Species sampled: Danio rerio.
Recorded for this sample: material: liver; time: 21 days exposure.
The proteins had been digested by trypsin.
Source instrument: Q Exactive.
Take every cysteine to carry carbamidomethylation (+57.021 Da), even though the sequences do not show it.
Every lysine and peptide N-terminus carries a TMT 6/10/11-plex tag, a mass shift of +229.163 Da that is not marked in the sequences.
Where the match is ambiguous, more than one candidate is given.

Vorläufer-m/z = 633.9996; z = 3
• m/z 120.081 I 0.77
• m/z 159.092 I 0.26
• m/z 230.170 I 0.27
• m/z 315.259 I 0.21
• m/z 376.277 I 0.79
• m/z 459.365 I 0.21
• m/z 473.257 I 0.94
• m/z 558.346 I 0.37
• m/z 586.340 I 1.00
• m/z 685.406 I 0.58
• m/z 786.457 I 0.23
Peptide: ENLVTFEEWM(+15.99)K - 0.98
Modifications: oxidation on M10
Precursor mass error: -4.4 ppm
Share of listed intensity explained: 93%
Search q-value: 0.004
Protein: Glutathione S-transferase (gstp1.2, Q9DDU5)
Position in protein: 31-41
Residues whose order the peaks leave open: E1-N2, F6-M10
Assigned peaks:
120.081	imm F
159.092	imm W
230.170	whole tag
376.277	y_1
473.257	b_2
558.346	a_3
586.340	b_3
685.406	b_4
786.457	b_5